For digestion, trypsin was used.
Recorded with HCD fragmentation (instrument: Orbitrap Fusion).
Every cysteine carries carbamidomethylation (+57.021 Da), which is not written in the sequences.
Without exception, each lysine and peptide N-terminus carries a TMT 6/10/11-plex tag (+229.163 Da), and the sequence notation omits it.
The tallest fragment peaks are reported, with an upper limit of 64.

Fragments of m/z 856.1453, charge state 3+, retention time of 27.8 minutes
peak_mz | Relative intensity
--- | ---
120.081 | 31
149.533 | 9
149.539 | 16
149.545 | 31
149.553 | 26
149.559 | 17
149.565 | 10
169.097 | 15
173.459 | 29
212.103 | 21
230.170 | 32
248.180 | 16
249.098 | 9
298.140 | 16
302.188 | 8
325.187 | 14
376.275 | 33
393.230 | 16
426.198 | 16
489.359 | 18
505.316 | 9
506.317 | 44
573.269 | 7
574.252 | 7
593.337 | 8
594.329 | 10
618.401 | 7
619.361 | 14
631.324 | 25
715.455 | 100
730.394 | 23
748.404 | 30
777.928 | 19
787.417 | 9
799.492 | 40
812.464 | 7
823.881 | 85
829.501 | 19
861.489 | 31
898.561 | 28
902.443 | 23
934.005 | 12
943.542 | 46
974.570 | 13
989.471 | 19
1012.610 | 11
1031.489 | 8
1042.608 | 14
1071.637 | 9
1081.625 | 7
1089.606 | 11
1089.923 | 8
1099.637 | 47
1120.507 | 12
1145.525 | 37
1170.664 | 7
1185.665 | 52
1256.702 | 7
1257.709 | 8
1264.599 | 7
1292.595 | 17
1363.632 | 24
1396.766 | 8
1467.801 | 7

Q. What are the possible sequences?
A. YLPPVVGGSPAEQVNNPELK
Assignment confidence: 0.99

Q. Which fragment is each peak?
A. intact tag = 230.17 | int PAE = 298.14 | y(1) = 376.28 | b(1) = 393.23 | int PAEQ = 426.20 | y(2) = 489.36 | b(2) = 506.32 | y(3) = 618.40 | y(4) = 715.46 | b(5) = 799.49 | y(5)-NH3 = 812.46 | y(5) = 829.50 | b(6) = 898.56 | y(16)^2 = 934.01 | y(6) = 943.54 | b(8) = 1012.61 | y(7) = 1042.61 | a(9) = 1071.64 | b(9)-H2O = 1081.63 | b(9) = 1099.64 | y(8) = 1170.66 | b(12) = 1396.77 | y(11) = 1467.80

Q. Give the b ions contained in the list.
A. b1, b2, b5, b6, b8, b9 and b12.